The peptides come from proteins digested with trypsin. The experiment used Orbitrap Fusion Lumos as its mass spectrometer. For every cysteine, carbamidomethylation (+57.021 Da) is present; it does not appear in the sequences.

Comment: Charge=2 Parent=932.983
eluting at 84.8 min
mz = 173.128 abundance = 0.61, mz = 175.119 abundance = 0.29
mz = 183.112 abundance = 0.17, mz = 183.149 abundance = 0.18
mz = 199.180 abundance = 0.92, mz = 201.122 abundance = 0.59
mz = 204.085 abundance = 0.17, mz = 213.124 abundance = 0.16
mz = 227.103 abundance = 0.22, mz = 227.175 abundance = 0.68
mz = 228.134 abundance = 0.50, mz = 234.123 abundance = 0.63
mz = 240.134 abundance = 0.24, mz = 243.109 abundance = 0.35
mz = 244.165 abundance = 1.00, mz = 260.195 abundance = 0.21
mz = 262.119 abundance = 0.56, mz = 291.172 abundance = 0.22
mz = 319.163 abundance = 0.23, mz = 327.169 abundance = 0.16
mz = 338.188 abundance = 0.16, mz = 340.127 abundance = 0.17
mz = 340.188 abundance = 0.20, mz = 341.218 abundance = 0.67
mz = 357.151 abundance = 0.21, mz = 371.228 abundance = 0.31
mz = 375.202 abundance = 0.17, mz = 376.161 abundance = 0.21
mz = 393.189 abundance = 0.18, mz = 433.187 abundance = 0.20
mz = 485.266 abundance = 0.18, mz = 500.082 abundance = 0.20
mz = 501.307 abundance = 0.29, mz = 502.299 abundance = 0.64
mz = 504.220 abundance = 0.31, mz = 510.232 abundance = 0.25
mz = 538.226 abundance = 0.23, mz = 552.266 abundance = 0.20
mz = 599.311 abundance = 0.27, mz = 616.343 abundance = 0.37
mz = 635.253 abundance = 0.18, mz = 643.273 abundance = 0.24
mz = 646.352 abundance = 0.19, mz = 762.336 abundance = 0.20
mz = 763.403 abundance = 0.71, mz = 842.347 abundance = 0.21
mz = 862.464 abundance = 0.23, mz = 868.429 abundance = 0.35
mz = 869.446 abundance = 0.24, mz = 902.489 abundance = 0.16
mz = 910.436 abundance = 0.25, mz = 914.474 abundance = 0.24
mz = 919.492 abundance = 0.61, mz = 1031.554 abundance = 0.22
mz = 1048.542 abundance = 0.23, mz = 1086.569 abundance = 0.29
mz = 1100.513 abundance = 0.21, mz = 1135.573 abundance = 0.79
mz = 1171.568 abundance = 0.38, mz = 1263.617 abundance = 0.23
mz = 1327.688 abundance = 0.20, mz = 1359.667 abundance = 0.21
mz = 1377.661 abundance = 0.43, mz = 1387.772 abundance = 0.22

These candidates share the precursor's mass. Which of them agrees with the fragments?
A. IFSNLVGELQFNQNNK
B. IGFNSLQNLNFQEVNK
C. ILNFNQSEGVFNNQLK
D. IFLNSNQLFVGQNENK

C
Matched b and y ions by option: 1 for A, 0 for B, 12 for C and 2 for D.

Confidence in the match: confident, 99%
Fragment assignments: 199.180: a2; 227.175: b2; 260.195: y2; 341.218: b3; 357.151: internal NNQ; 371.228: y3-NH3; 375.202: internal LNF; 376.161: internal NFN; 485.266: y4-NH3; 502.299: y4; 504.220: internal NFNQ; 599.311: y5-NH3; 616.343: y5; 763.403: y6; 862.464: y7; 902.489: y8-NH3; 919.492: y8; 1048.542: y9; 1135.573: y10; 1263.617: y11; 1359.667: y12-H2O; 1377.661: y12